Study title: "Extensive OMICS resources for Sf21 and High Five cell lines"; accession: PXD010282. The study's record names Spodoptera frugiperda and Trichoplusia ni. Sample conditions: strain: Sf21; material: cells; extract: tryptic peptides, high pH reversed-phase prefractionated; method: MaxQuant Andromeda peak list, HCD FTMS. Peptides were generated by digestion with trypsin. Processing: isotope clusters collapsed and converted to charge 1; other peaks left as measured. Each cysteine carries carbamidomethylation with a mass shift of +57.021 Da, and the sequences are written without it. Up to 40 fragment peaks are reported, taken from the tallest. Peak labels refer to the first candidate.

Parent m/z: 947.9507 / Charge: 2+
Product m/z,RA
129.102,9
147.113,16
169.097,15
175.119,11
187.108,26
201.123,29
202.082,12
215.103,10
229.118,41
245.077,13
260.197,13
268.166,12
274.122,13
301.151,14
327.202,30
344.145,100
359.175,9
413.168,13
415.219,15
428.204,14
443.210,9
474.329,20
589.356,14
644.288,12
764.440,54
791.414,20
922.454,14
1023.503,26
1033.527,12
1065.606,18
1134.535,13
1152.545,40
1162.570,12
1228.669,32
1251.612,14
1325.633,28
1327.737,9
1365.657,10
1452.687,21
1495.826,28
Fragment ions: y1 = 147.113, y2 = 260.197, y4 = 474.329, y5 = 589.356, y7 = 791.414, y8 = 922.454, y9 = 1023.503, y10 = 1152.545, y11 = 1251.612, y12 = 1365.657, y13 = 1452.687, b2 = 229.118, b3 = 344.145, b4 = 443.210, b6 = 644.288, y1-H2O = 129.102, y10-H2O = 1134.535, a2 = 201.123, a4 = 415.219, int. VS-H2O = 169.097, int. VS = 187.108, int. SN = 202.082, int. DV = 215.103, int. ED = 245.077, int. VSN = 301.151
Putative peptide: VEDVSNVETMSDDTLIK (prob. 99%)
Elemental formula: C78H131N19O33S; Theoretical neutral mass: 1893.8877 Da; Error: -0.5 ppm; Share of listed intensity explained: 64%; Backbone bonds with an ion: 13 of 16; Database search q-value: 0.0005; Source protein: SFRICE_006025 (LOC126911514, A0A2H1WWA6); Measured neutral mass: 1893.887 Da